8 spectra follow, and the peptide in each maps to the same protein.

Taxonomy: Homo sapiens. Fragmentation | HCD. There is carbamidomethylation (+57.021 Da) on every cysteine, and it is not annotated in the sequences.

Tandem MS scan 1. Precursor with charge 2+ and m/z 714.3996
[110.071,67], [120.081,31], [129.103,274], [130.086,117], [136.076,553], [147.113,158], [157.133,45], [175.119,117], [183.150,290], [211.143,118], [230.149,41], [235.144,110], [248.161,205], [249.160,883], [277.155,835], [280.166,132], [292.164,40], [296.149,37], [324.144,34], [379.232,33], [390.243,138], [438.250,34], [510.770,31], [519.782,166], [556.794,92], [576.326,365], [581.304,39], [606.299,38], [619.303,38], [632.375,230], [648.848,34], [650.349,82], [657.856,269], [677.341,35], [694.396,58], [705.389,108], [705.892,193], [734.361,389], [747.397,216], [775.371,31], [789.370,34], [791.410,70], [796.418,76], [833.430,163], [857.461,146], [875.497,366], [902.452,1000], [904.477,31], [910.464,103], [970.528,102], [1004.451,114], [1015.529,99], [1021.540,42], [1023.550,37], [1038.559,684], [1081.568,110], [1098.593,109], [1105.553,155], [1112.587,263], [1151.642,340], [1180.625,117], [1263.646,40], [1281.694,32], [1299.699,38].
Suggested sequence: LYIYKDREVTK [secure]
Labelled peaks:
[110.071,67] "?", [120.081,31] "?", [129.103,274] "y1-H2O", [130.086,117] "y1-NH3", [136.076,553] "immonium Y", [147.113,158] "y1", [157.133,45] "?", [175.119,117] "?", [183.150,290] "?", [211.143,118] "?", [230.149,41] "y2-H2O", [235.144,110] "?", [248.161,205] "y2", [249.160,883] "a2", [277.155,835] "b2", [280.166,132] "?", [292.164,40] "int(YK)", [296.149,37] "?", [324.144,34] "?", [379.232,33] "?", [390.243,138] "b3", [438.250,34] "y7 2+", [510.770,31] "?", [519.782,166] "y8 2+", [556.794,92] "?", [576.326,365] "y9 2+", [581.304,39] "?", [606.299,38] "?", [619.303,38] "?", [632.375,230] "y5", [648.848,34] "y10-H2O 2+", [650.349,82] "?", [657.856,269] "y10 2+", [677.341,35] "?", [694.396,58] "?", [705.389,108] "p-H2O 2+", [705.892,193] "p-NH3 2+", [734.361,389] "?", [747.397,216] "y6", [775.371,31] "?", [789.370,34] "?", [791.410,70] "?", [796.418,76] "b6", [833.430,163] "?", [857.461,146] "?", [875.497,366] "y7", [902.452,1000] "?", [904.477,31] "?", [910.464,103] "?", [970.528,102] "?", [1004.451,114] "?", [1015.529,99] "?", [1021.540,42] "y8-NH3", [1023.550,37] "?", [1038.559,684] "y8", [1081.568,110] "b8", [1098.593,109] "?", [1105.553,155] "?", [1112.587,263] "?", [1151.642,340] "y9", [1180.625,117] "b9", [1263.646,40] "?", [1281.694,32] "b10", [1299.699,38] "?".

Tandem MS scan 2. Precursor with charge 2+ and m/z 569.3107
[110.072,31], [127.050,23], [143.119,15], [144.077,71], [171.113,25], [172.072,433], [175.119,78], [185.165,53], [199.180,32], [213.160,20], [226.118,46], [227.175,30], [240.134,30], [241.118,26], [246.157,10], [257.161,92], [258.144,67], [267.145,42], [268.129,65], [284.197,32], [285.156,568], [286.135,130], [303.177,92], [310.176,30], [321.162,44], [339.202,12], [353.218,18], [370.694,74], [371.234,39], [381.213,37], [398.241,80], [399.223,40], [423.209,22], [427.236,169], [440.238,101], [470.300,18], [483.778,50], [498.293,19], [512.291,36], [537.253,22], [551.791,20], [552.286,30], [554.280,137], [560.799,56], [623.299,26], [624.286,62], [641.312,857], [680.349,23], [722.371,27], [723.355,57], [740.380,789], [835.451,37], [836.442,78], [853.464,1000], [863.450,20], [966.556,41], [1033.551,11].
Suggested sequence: NGILVSNHGAR [secure]
Labelled peaks:
[110.072,31] "immonium H", [127.050,23] "?", [143.119,15] "int(GI-CO)", [144.077,71] "a2", [171.113,25] "int(GI)", [172.072,433] "b2", [175.119,78] "y1", [185.165,53] "int(LV-CO)", [199.180,32] "int(IL-CO)", [213.160,20] "int(LV)", [226.118,46] "?", [227.175,30] "int(IL)", [240.134,30] "?", [241.118,26] "?", [246.157,10] "y2", [257.161,92] "a3", [258.144,67] "?", [267.145,42] "b3-H2O", [268.129,65] "b3-NH3", [284.197,32] "int(GIL)", [285.156,568] "b3", [286.135,130] "?", [303.177,92] "y3", [310.176,30] "?", [321.162,44] "y6 2+", [339.202,12] "?", [353.218,18] "?", [370.694,74] "y7 2+", [371.234,39] "?", [381.213,37] "b4-NH3", [398.241,80] "b4", [399.223,40] "?", [423.209,22] "y4-NH3", [427.236,169] "y8 2+", [440.238,101] "y4", [470.300,18] "?", [483.778,50] "y9 2+", [498.293,19] "?", [512.291,36] "y10 2+", [537.253,22] "y5-NH3", [551.791,20] "?", [552.286,30] "?", [554.280,137] "y5", [560.799,56] "p-NH3 2+", [623.299,26] "y6-H2O", [624.286,62] "y6-NH3", [641.312,857] "y6", [680.349,23] "?", [722.371,27] "y7-H2O", [723.355,57] "y7-NH3", [740.380,789] "y7", [835.451,37] "b8", [836.442,78] "y8-NH3", [853.464,1000] "y8", [863.450,20] "?", [966.556,41] "y9", [1033.551,11] "?".

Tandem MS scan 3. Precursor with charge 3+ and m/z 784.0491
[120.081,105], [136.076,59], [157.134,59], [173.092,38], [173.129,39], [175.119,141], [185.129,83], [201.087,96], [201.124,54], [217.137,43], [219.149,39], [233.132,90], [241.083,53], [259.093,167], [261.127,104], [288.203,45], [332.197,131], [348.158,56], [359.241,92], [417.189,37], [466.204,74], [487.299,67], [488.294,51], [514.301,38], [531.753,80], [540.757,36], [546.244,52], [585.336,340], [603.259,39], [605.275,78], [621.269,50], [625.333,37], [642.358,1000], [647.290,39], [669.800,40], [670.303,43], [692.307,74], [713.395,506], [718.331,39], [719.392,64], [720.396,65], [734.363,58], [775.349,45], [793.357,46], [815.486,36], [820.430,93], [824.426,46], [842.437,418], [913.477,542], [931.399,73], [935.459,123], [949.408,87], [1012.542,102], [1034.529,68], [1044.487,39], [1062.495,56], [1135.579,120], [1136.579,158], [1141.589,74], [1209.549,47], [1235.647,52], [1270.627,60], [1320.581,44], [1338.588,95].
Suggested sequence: M[+15.9949]LSSWATSSIEEVAEAGPEALR [secure]
Labelled peaks:
[120.081,105] "?", [136.076,59] "?", [157.134,59] "int(AL-CO)", [173.092,38] "int(AT)", [173.129,39] "int(LS-CO)", [175.119,141] "y1", [185.129,83] "int(AL)", [201.087,96] "int(AE)", [201.124,54] "int(LS)", [217.137,43] "?", [219.149,39] "?", [233.132,90] "a2", [241.083,53] "int(EE-H2O)", [259.093,167] "int(EE)", [261.127,104] "b2", [288.203,45] "y2", [332.197,131] "?", [348.158,56] "b3", [359.241,92] "y3", [417.189,37] "?", [466.204,74] "?", [487.299,67] "?", [488.294,51] "?", [514.301,38] "?", [531.753,80] "?", [540.757,36] "?", [546.244,52] "?", [585.336,340] "y5", [603.259,39] "b5-H2O", [605.275,78] "?", [621.269,50] "b5", [625.333,37] "y6-NH3", [642.358,1000] "y6", [647.290,39] "?", [669.800,40] "?", [670.303,43] "?", [692.307,74] "b6", [713.395,506] "y7", [718.331,39] "?", [719.392,64] "?", [720.396,65] "?", [734.363,58] "?", [775.349,45] "b7-H2O", [793.357,46] "b7", [815.486,36] "?", [820.430,93] "?", [824.426,46] "y8-H2O", [842.437,418] "y8", [913.477,542] "y9", [931.399,73] "?", [935.459,123] "?", [949.408,87] "b9-H2O", [1012.542,102] "y10", [1034.529,68] "?", [1044.487,39] "?", [1062.495,56] "b10-H2O", [1135.579,120] "?", [1136.579,158] "?", [1141.589,74] "y11", [1209.549,47] "b11", [1235.647,52] "?", [1270.627,60] "y12", [1320.581,44] "b12-H2O", [1338.588,95] "b12".

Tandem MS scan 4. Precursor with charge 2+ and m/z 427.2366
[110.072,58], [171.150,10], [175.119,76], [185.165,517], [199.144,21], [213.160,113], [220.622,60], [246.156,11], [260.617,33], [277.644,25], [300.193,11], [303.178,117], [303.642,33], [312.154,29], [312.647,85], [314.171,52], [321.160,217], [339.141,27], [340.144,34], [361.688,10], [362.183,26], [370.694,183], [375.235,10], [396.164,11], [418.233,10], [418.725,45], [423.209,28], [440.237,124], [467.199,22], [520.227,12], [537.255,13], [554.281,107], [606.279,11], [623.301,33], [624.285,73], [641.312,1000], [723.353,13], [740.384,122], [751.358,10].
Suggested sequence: LVSNHGAR [secure]
Labelled peaks:
[110.072,58] "immonium H", [171.150,10] "?", [175.119,76] "y1", [185.165,517] "a2", [199.144,21] "?", [213.160,113] "b2", [220.622,60] "y4 2+", [246.156,11] "y2", [260.617,33] "?", [277.644,25] "y5 2+", [300.193,11] "b3", [303.178,117] "y3", [303.642,33] "?", [312.154,29] "y6-H2O 2+", [312.647,85] "y6-NH3 2+", [314.171,52] "?", [321.160,217] "y6 2+", [339.141,27] "int(SNH)", [340.144,34] "?", [361.688,10] "y7-H2O 2+", [362.183,26] "y7-NH3 2+", [370.694,183] "y7 2+", [375.235,10] "?", [396.164,11] "int(SNHG)", [418.233,10] "p-H2O 2+", [418.725,45] "p-NH3 2+", [423.209,28] "y4-NH3", [440.237,124] "y4", [467.199,22] "?", [520.227,12] "?", [537.255,13] "y5-NH3", [554.281,107] "y5", [606.279,11] "?", [623.301,33] "y6-H2O", [624.285,73] "y6-NH3", [641.312,1000] "y6", [723.353,13] "y7-NH3", [740.384,122] "y7", [751.358,10] "?".

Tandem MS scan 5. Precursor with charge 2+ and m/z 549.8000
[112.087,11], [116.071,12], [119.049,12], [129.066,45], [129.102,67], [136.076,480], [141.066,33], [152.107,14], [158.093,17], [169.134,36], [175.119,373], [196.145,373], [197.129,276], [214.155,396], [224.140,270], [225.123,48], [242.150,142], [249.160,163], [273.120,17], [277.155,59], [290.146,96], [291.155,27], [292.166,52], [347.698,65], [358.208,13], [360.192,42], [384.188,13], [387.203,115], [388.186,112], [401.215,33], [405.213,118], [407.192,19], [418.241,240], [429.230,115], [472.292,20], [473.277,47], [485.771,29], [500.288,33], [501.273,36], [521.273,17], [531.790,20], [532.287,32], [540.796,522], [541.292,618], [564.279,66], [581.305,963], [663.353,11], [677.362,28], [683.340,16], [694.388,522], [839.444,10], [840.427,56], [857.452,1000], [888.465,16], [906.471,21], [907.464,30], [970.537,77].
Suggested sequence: QLYIYKDR [secure]
Labelled peaks:
[112.087,11] "immonium R-NH3", [116.071,12] "?", [119.049,12] "?", [129.066,45] "?", [129.102,67] "?", [136.076,480] "immonium Y", [141.066,33] "?", [152.107,14] "?", [158.093,17] "y1-NH3", [169.134,36] "?", [175.119,373] "y1", [196.145,373] "?", [197.129,276] "?", [214.155,396] "a2", [224.140,270] "b2-H2O", [225.123,48] "b2-NH3", [242.150,142] "b2", [249.160,163] "int(LY-CO)", [273.120,17] "y2-NH3", [277.155,59] "int(LY)", [290.146,96] "y2", [291.155,27] "y4 2+", [292.166,52] "int(YK)", [347.698,65] "y5 2+", [358.208,13] "?", [360.192,42] "?", [384.188,13] "?", [387.203,115] "b3-H2O", [388.186,112] "b3-NH3", [401.215,33] "y3-NH3", [405.213,118] "b3", [407.192,19] "int(YKD)", [418.241,240] "y3", [429.230,115] "y6 2+", [472.292,20] "?", [473.277,47] "?", [485.771,29] "y7 2+", [500.288,33] "b4-H2O", [501.273,36] "b4-NH3", [521.273,17] "?", [531.790,20] "?", [532.287,32] "?", [540.796,522] "p-H2O 2+", [541.292,618] "p-NH3 2+", [564.279,66] "y4-NH3", [581.305,963] "y4", [663.353,11] "b5-H2O", [677.362,28] "y5-NH3", [683.340,16] "?", [694.388,522] "y5", [839.444,10] "y6-H2O", [840.427,56] "y6-NH3", [857.452,1000] "y6", [888.465,16] "?", [906.471,21] "b7-H2O", [907.464,30] "b7-NH3", [970.537,77] "y7".

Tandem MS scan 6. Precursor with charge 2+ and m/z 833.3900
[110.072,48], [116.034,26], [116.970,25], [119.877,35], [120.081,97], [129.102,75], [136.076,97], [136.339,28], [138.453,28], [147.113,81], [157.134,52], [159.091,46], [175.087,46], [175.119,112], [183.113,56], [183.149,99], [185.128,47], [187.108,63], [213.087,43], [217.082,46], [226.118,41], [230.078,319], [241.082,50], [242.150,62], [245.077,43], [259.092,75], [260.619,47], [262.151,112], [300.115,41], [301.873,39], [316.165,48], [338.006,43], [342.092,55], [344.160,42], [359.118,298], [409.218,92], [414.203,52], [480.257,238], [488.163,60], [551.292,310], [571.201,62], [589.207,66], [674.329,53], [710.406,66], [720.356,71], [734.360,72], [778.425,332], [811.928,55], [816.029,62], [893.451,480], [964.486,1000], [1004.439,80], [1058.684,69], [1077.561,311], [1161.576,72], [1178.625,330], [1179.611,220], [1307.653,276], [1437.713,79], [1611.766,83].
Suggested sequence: NDEETLADNIAAFSR [secure]
Labelled peaks:
[110.072,48] "?", [116.034,26] "?", [116.970,25] "?", [119.877,35] "?", [120.081,97] "immonium F", [129.102,75] "?", [136.076,97] "?", [136.339,28] "?", [138.453,28] "?", [147.113,81] "?", [157.134,52] "int(LA-CO)", [159.091,46] "?", [175.087,46] "?", [175.119,112] "y1", [183.113,56] "?", [183.149,99] "?", [185.128,47] "int(LA)", [187.108,63] "?", [213.087,43] "?", [217.082,46] "int(DE-CO)", [226.118,41] "?", [230.078,319] "b2", [241.082,50] "int(EE-H2O)", [242.150,62] "?", [245.077,43] "int(DE)", [259.092,75] "int(EE)", [260.619,47] "?", [262.151,112] "y2", [300.115,41] "?", [301.873,39] "?", [316.165,48] "?", [338.006,43] "?", [342.092,55] "b3-NH3", [344.160,42] "?", [359.118,298] "b3", [409.218,92] "y3", [414.203,52] "?", [480.257,238] "y4", [488.163,60] "b4", [551.292,310] "y5", [571.201,62] "b5-H2O", [589.207,66] "b5", [674.329,53] "?", [710.406,66] "?", [720.356,71] "?", [734.360,72] "?", [778.425,332] "y7", [811.928,55] "?", [816.029,62] "?", [893.451,480] "y8", [964.486,1000] "y9", [1004.439,80] "?", [1058.684,69] "?", [1077.561,311] "y10", [1161.576,72] "y11-NH3", [1178.625,330] "y11", [1179.611,220] "?", [1307.653,276] "y12", [1437.713,79] "?", [1611.766,83] "?".

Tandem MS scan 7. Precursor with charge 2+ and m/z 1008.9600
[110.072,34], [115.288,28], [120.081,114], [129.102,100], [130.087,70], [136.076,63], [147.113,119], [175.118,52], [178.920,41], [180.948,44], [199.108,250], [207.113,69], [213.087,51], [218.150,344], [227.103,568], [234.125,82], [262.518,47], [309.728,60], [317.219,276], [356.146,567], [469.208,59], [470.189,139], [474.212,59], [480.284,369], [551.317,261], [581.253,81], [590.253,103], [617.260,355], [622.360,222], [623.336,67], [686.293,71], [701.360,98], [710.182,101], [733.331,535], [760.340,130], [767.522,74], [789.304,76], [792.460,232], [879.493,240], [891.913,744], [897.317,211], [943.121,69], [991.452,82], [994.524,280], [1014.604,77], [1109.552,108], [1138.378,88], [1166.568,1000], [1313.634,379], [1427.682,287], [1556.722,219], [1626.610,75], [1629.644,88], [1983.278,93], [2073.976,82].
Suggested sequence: FSPEENFGDDSGLAAYVAK [probable]
Labelled peaks:
[110.072,34] "?", [115.288,28] "?", [120.081,114] "immonium F", [129.102,100] "y1-H2O", [130.087,70] "y1-NH3", [136.076,63] "immonium Y", [147.113,119] "y1", [175.118,52] "?", [178.920,41] "?", [180.948,44] "?", [199.108,250] "int(PE-CO)", [207.113,69] "a2", [213.087,51] "?", [218.150,344] "y2", [227.103,568] "int(PE)", [234.125,82] "?", [262.518,47] "?", [309.728,60] "?", [317.219,276] "y3", [356.146,567] "int(PEE)", [469.208,59] "?", [470.189,139] "int(PEEN)", [474.212,59] "?", [480.284,369] "y4", [551.317,261] "y5", [581.253,81] "?", [590.253,103] "b5", [617.260,355] "int(PEENF)", [622.360,222] "y6", [623.336,67] "?", [686.293,71] "?", [701.360,98] "?", [710.182,101] "?", [733.331,535] "?", [760.340,130] "?", [767.522,74] "?", [789.304,76] "?", [792.460,232] "y8", [879.493,240] "y9", [891.913,744] "y17 2+", [897.317,211] "?", [943.121,69] "?", [991.452,82] "?", [994.524,280] "y10", [1014.604,77] "?", [1109.552,108] "y11", [1138.378,88] "?", [1166.568,1000] "y12", [1313.634,379] "y13", [1427.682,287] "y14", [1556.722,219] "y15", [1626.610,75] "?", [1629.644,88] "?", [1983.278,93] "?", [2073.976,82] "?".

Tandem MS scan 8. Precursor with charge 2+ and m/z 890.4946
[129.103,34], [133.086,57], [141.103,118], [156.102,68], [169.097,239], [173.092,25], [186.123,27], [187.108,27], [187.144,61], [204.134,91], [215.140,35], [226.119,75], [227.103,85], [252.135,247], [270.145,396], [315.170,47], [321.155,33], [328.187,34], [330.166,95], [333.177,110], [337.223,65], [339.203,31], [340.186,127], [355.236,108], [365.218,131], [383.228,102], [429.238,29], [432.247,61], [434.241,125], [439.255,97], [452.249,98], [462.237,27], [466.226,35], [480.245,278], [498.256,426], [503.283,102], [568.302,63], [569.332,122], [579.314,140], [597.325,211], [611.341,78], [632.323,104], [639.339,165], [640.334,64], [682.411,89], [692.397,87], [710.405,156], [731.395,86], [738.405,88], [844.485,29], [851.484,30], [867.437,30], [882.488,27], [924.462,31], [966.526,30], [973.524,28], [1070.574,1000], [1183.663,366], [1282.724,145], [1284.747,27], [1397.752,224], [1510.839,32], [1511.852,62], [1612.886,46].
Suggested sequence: PATIDVLPEIVEAVEGK [secure]
Labelled peaks:
[129.103,34] "y1-H2O", [133.086,57] "?", [141.103,118] "a2", [156.102,68] "?", [169.097,239] "b2", [173.092,25] "int(AT)", [186.123,27] "y2-H2O", [187.108,27] "y2-NH3", [187.144,61] "int(TI-CO)", [204.134,91] "y2", [215.140,35] "int(TI)", [226.119,75] "?", [227.103,85] "int(PE)", [252.135,247] "b3-H2O", [270.145,396] "b3", [315.170,47] "y3-H2O", [321.155,33] "?", [328.187,34] "int(IDV)", [330.166,95] "int(TID)", [333.177,110] "y3", [337.223,65] "?", [339.203,31] "?", [340.186,127] "int(LPE)", [355.236,108] "a4", [365.218,131] "b4-H2O", [383.228,102] "b4", [429.238,29] "int(TIDV)", [432.247,61] "y4", [434.241,125] "?", [439.255,97] "int(VLPE)", [452.249,98] "?", [462.237,27] "?", [466.226,35] "?", [480.245,278] "b5-H2O", [498.256,426] "b5", [503.283,102] "y5", [568.302,63] "int(PEIVE)", [569.332,122] "a6", [579.314,140] "b6-H2O", [597.325,211] "b6", [611.341,78] "?", [632.323,104] "y6", [639.339,165] "int(PEIVEA)", [640.334,64] "?", [682.411,89] "a7", [692.397,87] "b7-H2O", [710.405,156] "b7", [731.395,86] "y7", [738.405,88] "?", [844.485,29] "y8", [851.484,30] "?", [867.437,30] "?", [882.488,27] "?", [924.462,31] "?", [966.526,30] "?", [973.524,28] "y9", [1070.574,1000] "y10", [1183.663,366] "y11", [1282.724,145] "y12", [1284.747,27] "?", [1397.752,224] "y13", [1510.839,32] "y14", [1511.852,62] "?", [1612.886,46] "?".

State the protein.
2-Hydroxyacid oxidase 1 (HAO1, Q9UJM8).

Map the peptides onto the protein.
NDEETLADNIAAFSR (32-46), MLSSWATSSIEEVAEAGPEALR (106-127), QLYIYKDR (130-137), LYIYKDREVTK (131-141), FSPEENFGDDSGLAAYVAK (193-211), NGILVSNHGAR (253-263), LVSNHGAR (256-263), PATIDVLPEIVEAVEGK (269-285).

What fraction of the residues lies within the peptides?
Residues covered: 96; residues in the protein: 370; coverage: 26%.